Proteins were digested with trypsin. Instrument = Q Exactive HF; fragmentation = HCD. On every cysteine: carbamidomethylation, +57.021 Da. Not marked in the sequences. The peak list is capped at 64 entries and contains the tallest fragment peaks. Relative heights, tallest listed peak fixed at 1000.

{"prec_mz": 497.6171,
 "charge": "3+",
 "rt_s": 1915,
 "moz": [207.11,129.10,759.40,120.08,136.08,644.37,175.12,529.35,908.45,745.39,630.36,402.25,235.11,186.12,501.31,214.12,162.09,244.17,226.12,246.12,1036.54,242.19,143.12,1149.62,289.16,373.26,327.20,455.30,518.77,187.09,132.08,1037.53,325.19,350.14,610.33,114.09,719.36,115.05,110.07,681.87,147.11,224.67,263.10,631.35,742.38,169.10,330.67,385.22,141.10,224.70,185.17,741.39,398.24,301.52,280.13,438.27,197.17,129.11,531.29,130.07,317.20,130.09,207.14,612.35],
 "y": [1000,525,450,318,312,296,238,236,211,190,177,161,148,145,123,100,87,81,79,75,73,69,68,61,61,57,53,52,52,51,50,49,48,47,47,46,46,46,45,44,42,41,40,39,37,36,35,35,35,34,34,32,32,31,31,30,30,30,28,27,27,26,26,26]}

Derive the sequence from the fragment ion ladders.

Taking the precursor at m/z 497.6171 with its charge of 3+, we get a neutral mass of 1489.829 Da.

y fragments, read from the C-terminus, starting with one water and one proton (19.018):
y1 175.12: +156.10 = R
y2 289.16: +114.04 = N
y3 402.25: +113.09 = L/I
y4 501.31: +99.06 = V
y5 630.36: +129.05 = E
y6 745.39: +115.03 = D
y7 908.45: +163.06 = Y
y8 1036.54: +128.09 = K
y9 1149.62: +113.08 = L/I
From the last y ion to the intact peptide (MH+): 341.22 = a gap of unknown composition

These steps get as far as (341.22 Da)LKYDEVLNR, leaving the gaps open. Read L as L or I.

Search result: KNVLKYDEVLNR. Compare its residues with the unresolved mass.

341.22 Da is KNV, whose residues add up to 341.206.
Calculated mass 1489.825 Da; observed 1489.829 Da.

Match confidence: almost certain, 99%
Peaks accounted for:
- 175.12: y1
- 289.16: y2
- 402.25: y3
- 501.31: y4
- 630.36: y5
- 745.39: y6
- 908.45: y7
- 1036.54: y8
- 518.77: y8++
- 1149.62: y9
- 681.87: y11++
- 455.30: b4
- 385.22: y3-NH3
- 612.35: y5-H2O
- 226.12: b2-NH3
- 325.19: b3-NH3
- 438.27: b4-NH3
- 327.20: int(NVL)
- 129.11: immonium R
- 136.08: immonium Y